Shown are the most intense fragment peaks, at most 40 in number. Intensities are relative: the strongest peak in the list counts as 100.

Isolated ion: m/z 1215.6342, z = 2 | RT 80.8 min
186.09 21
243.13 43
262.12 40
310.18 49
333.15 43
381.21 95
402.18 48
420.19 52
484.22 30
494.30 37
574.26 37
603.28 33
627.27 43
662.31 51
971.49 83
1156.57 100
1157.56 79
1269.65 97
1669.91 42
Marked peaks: 310.18 = y2 +YK, 381.21 = y3 +A, 494.30 = y4 +I, 971.49 = y8, 1156.57 = y10 +GQ, 1269.65 = y11 +L, 243.13 = b2 +LE, 662.31 = b6, 186.09 = internal NA, 262.12 = internal FN, 333.15 = internal FNA, 420.19 = internal SFNA
Top candidate: LESFNAVSSLILGQSENFIAYK - probable
PTMs: none | Molecular formula: C111H172N26O35 | Theoretical neutral mass: 2429.2478 Da | Precursor mass error: +2.5 ppm | Explained intensity: 70% | Bond coverage: 8 of 21 | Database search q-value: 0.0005 | Residues whose order the peaks leave open: L1-E2, S3-A6, V7-I11, G13-Q14, S15-F18, Y21-K22

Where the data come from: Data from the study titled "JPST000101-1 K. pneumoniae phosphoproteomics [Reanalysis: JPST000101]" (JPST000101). The sample was sourced from Klebsiella pneumoniae. Conditions of this sample: extract: phosphopeptide enrichment. Protein cleavage by trypsin. The mass spectrometer was TripleTOF 5600.